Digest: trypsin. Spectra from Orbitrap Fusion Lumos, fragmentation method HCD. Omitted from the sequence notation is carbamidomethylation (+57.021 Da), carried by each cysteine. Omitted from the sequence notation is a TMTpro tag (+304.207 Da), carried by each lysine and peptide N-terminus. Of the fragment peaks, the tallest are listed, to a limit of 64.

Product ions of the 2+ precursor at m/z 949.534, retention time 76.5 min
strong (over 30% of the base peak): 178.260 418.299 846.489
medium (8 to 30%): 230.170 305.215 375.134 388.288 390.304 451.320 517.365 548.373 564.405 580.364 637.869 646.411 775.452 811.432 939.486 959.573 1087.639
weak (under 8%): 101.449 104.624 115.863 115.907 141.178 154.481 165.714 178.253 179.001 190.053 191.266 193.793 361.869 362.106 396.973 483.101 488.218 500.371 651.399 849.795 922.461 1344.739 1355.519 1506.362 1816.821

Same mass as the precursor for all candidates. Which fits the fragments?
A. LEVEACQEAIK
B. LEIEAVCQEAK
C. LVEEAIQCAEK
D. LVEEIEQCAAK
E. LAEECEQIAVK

LVEEAIQCAEK, choice C. How many b and y ions match? 6 for A, 5 for B, 12 for C, 5 for D and 2 for E.

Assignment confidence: 99%
Marked peaks:
418.299 → b1
846.489 → b5
451.320 → y1
305.215 → intact tag
775.452 → b4
390.304 → a1
517.365 → b2
811.432 → y4
646.411 → b3
939.486 → y5
959.573 → b6
580.364 → y2
1087.639 → b7
651.399 → y3
922.461 → y5-NH3